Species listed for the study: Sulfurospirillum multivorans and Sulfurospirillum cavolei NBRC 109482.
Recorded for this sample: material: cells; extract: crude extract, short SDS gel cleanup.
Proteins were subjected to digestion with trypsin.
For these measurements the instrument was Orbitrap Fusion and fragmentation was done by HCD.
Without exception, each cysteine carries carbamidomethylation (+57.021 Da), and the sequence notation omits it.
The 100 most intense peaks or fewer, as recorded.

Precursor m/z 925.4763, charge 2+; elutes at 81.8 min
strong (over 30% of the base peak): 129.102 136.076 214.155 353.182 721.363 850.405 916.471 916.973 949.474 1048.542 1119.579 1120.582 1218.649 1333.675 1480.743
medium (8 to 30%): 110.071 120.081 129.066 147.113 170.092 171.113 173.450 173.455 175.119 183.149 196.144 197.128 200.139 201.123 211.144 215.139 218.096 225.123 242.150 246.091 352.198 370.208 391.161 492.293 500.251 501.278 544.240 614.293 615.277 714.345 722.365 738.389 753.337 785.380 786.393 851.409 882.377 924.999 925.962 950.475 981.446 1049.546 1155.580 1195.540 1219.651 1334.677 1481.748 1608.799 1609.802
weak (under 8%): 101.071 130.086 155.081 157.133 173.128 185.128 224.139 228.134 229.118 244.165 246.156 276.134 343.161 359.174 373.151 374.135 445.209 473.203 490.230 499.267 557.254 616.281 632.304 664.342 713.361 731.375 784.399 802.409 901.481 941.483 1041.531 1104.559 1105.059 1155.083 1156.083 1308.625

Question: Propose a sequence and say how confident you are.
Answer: QIQFDVAVVEGGDVFAR (prob. 99%)

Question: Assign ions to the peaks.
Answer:
ion	m/z
y1	175.12
y2	246.16
y4	492.29
y6	664.34
y7	721.36
y8	850.41
y9	949.47
y10	1048.54
y11	1119.58
y12	1218.65
y13	1333.68
y14	1480.74
y15	1608.80
b2	242.15
b3	370.21
b5	632.30
b6	731.38
b7	802.41
b8	901.48
b2-H2O	224.14
b2-NH3	225.12
b3-H2O	352.20
b3-NH3	353.18
b4-H2O	499.27
b4-NH3	500.25
b5-H2O	614.29
b5-NH3	615.28
b6-H2O	713.36
b6-NH3	714.35
b7-H2O	784.40
b7-NH3	785.38
a1	101.07
a2	214.16
parent-H2O++	916.47
int. VA	171.11
int. VE-CO	201.12
int. VE	229.12
int. QF	276.13
int. VEGG	343.16
int. QFD	391.16
int. QFDV	490.23
immonium F	120.08
b5-NH3 M+1	616.28
y7 M+1	722.37
y8 M+1	851.41
parent-H2O++ M+1	916.97
y9 M+1	950.48
y10 M+1	1049.55
y11 M+1	1120.58
y12 M+1	1219.65
y13 M+1	1334.68
y14 M+1	1481.75
y15 M+1	1609.80

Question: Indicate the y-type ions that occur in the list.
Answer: y1, y2, y4, y6, y7, y8, y9, y10, y11, y12, y13, y14 and y15.